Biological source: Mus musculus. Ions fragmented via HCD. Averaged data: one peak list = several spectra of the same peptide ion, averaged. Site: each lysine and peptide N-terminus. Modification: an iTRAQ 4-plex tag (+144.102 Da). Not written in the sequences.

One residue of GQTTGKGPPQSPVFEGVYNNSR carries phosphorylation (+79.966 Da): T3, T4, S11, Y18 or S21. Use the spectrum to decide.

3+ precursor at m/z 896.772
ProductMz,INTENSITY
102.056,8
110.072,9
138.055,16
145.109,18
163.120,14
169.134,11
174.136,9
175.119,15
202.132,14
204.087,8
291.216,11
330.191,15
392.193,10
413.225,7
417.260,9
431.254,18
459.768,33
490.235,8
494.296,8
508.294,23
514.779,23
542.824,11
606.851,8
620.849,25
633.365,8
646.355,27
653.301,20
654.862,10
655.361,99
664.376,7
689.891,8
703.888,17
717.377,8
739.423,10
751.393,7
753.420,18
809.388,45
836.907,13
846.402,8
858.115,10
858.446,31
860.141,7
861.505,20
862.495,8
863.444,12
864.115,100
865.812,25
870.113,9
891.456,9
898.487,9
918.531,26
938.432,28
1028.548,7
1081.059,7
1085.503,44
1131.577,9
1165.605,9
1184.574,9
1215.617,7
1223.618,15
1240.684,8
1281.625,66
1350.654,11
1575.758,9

Looking at b7 2+ at 459.768, b10 2+ at 620.849 and b7 at 918.531, the match is with S11, not with T4. S11 accounts for y7 at 809.388, y9 at 1085.503 and y11 at 1281.625, which Y18 cannot do. S11 accounts for b7 2+ at 459.768, b10 2+ at 620.849 and b7 at 918.531, which T3 cannot do. Assigned site S11: GQTTGKGPPQS[+79.9663]PVFEGVYNNSR.

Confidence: high, 99%
Peak identities:
mz,ion
864.12,parent-H3PO4 3+
655.36,b11-H3PO4 2+
1281.63,y11
809.39,y7
1085.50,y9
459.77,b7 2+
938.43,y8
918.53,b7
620.85,b10 2+
508.29,b8 2+
861.51,b6
653.30,y5
145.11,cleaved tag
753.42,b13-H3PO4 2+
431.25,b6 2+
703.89,b12-H3PO4 2+
175.12,y1
330.19,b2
202.13,b1
836.91,y15-H3PO4 2+
1350.65,y12-H3PO4
174.14,a1
1575.76,y14-H3PO4
1184.57,y10
490.24,y4
102.06,immonium E
862.50,b6 13C
1240.68,b10
413.23,b3-H2O